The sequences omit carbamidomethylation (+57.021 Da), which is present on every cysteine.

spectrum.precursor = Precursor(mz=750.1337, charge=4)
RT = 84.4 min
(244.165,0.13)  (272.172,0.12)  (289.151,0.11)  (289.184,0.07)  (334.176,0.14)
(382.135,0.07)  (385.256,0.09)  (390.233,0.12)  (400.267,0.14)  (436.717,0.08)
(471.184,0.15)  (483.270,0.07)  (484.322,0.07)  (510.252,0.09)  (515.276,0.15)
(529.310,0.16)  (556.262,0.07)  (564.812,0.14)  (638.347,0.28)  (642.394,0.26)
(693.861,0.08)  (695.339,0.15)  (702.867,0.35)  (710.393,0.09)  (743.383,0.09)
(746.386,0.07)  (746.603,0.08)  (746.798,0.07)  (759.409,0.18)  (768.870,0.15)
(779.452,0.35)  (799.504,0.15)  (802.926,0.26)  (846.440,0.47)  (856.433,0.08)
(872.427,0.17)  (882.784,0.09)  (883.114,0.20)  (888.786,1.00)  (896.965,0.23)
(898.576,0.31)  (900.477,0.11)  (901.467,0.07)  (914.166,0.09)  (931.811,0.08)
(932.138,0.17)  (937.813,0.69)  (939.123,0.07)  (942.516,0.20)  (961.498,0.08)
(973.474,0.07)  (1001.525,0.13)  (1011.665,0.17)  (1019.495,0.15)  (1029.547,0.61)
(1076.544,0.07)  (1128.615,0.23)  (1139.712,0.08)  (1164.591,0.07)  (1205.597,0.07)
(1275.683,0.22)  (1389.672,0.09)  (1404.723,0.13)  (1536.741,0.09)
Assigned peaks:
y2	244.165
y3	400.267
y4	529.310
y5	642.394
y6	779.452
y6^2	390.233
y7	942.516
y8	1029.547
y8^2	515.276
y9	1128.615
y9^2	564.812
y10	1275.683
y10^2	638.347
y11	1404.723
y11^2	702.867
y12^2	759.409
y13^2	802.926
y14^2	846.440
y15^2	896.965
y21^3	856.433
y22^3	888.786
y23^3	937.813
b3	334.176
b9	1076.544
b10	1205.597
y11-H2O^2	693.861
b18-H2O^2	1019.495
internal-PIRDFN	743.383
Best hit: SVFPIRDFNETSSLEFVSYHLERPK
ID confidence: confident, 99%
Close rivals: none found
PTMs: none | Monoisotopic mass: 2996.5032 Da | Precursor mass error: +0.8 ppm | Matched intensity: 64% | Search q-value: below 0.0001 | Protein match: DNA-directed RNA polymerase subunit beta (rpoB, Q1D7U3) | Position in protein: 59-83 | Neutral mass: 2996.506 Da

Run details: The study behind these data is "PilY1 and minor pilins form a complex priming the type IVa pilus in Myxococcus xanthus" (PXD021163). Sample source (organism): Myxococcus xanthus DK 1622. The sample: strain: DK1622 derivative. Digestion was done with trypsin. Recorded on Q Exactive.